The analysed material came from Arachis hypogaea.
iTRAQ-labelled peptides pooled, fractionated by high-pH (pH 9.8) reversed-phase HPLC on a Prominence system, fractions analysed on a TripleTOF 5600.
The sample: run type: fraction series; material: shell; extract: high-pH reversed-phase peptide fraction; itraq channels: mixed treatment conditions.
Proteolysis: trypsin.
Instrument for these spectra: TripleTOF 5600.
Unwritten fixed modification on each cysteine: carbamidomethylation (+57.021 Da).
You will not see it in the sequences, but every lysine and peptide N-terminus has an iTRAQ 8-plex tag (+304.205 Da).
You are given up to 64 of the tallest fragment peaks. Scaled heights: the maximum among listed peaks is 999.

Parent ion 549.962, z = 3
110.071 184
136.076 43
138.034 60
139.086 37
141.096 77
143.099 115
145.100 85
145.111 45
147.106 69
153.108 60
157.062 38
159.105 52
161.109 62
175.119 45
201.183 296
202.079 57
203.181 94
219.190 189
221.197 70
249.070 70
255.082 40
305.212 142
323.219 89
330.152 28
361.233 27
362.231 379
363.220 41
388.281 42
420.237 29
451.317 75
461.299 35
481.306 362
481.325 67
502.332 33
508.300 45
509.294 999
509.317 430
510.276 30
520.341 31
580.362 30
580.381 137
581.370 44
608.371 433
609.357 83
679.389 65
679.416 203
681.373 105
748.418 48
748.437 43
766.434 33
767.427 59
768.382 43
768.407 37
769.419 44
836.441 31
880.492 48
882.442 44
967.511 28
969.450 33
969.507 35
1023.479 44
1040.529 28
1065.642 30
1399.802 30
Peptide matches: {"GFVASNSKDD": 0.99}
Mods: only the fixed ones | Formula: C57[13C]14H114N18[15N]2O24 | Monoisotopic mass: 1646.8725 Da | Matched intensity: 50% | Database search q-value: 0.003
Interpreted peaks:
509.294,b2+
608.371,b3+
362.231,b1+
481.306,a2+
679.416,b4+
305.212,tag ion
580.381,a3+
681.373,y3+
249.070,y2+
880.492,b6+
1023.479,y7-NH3+
882.442,y5+
748.437,b5-H2O+
768.407,y4+
766.434,b5+
520.341,internal SK
1399.802,b8+
967.511,b7+
1040.529,y7+